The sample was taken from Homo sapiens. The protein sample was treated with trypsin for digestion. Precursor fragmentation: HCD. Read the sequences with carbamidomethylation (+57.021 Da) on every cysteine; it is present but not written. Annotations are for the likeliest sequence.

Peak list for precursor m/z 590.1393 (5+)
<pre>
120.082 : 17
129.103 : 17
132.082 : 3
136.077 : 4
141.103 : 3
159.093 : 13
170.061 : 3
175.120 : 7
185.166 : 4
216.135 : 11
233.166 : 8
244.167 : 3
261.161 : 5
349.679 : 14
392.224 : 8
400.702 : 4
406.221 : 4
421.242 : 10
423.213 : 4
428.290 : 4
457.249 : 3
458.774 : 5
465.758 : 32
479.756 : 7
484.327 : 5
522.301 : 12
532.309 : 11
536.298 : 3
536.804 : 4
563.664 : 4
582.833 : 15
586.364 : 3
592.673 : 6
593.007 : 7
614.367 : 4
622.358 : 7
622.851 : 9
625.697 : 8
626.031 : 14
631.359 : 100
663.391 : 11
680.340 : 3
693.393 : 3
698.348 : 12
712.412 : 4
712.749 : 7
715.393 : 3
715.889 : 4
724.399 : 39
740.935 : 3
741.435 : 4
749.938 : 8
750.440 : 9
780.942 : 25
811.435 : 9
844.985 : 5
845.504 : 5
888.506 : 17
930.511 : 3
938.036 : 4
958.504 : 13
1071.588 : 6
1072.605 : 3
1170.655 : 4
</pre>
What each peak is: 120.082 = imm. F, 141.103 = b3-H2O++, 159.093 = imm. W, 175.120 = y1+, 216.135 = SK internal, 233.166 = LF-CO internal, 261.161 = LF internal, 421.242 = y10+++, 428.290 = IVSK internal, 458.774 = y7++, 484.327 = y4+, 532.309 = y8++, 563.664 = y13+++, 582.833 = y9++, 592.673 = y14+++, 593.007 = y14+++ M+1, 622.358 = y10-H2O++, 622.851 = y10-NH3++, 625.697 = y15+++, 626.031 = y15+++ M+1, 631.359 = y10++, 663.391 = y16+++, 712.412 = y17+++, 712.749 = y17+++ M+1, 715.393 = y11-H2O++, 715.889 = y11-NH3++, 724.399 = y11++, 780.942 = y12++, 844.985 = y13++, 888.506 = y14++, 938.036 = y15++
Putative peptide: AVKREDLFIVSKLWPTFFERPLVR 90%
Molecular formula: C141H220N36O33
Precursor mass error: -1.4 ppm
Backbone bonds with an ion: 13 of 23
From protein: Aldo-keto reductase family 1 member B10 (AKR1B10, O60218)
Protein positions: 67-90
Protein's organism: Homo sapiens
Neutral mass: 2945.660 Da
Order not fixed by the main ion series: A1-L7, F18-R20, P21-V23